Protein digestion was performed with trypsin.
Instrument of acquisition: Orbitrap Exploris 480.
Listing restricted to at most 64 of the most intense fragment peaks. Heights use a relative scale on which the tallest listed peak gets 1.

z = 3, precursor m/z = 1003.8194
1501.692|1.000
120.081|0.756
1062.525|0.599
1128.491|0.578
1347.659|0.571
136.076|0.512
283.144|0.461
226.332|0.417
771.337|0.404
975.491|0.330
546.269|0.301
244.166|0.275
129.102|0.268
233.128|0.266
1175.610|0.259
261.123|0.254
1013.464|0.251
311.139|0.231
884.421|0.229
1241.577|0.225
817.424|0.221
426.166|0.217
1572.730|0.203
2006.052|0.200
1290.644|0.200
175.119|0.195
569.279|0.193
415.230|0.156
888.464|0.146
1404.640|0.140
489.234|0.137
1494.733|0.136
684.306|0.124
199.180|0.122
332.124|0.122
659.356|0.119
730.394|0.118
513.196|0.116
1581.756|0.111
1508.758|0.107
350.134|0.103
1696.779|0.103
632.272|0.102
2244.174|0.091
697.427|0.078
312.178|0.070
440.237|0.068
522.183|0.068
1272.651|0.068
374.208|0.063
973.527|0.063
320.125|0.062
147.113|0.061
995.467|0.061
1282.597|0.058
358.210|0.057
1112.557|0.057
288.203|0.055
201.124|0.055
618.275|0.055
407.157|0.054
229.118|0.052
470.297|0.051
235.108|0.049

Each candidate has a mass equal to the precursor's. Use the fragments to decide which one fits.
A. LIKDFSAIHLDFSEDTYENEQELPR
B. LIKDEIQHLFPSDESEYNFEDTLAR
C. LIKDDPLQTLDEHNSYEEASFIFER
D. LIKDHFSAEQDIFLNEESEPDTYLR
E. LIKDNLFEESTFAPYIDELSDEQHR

LIKDNLFEESTFAPYIDELSDEQHR, labeled E. Compare the matched b and y ions: 2 for A, 2 for B, 2 for C, 3 for D and 17 for E.

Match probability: 99%
Matched peaks:
F immonium: 120.081
Y immonium: 136.076
y1+: 175.119
a2+: 199.180
internal LS: 201.124
internal ID: 229.118
internal PY-CO: 233.128
internal PY: 261.123
y2+: 312.178
internal PYI: 374.208
y3+: 440.237
b4+: 470.297
internal PYID: 489.234
y4+: 569.279
internal PYIDE: 618.275
y5+: 684.306
b6+: 697.427
y6+: 771.337
y7+: 884.421
b8+: 973.527
y8+: 1013.464
y9+: 1128.491
y10+: 1241.577
b11-H2O+: 1272.651
y11+: 1404.640
y12+: 1501.692
b13+: 1508.758
y13+: 1572.730
Probably co-isolated: YFDSFGDLSSASAIMGNPK/2 at m/z 1003.96, with y1+ 147.113, y2+ 244.166, b2+ 311.139, y3+ 358.210, y4+ 415.230, b3+ 426.166, b4+ 513.196, y5+ 546.269, y6+ 659.356, y7+ 730.394, y8+ 817.424, y9+ 888.464, y10+ 975.491, y11+ 1062.525, y12+ 1175.610, y13+ 1290.644, y14+ 1347.659, y15+ 1494.733, y16+ 1581.756, y17+ 1696.779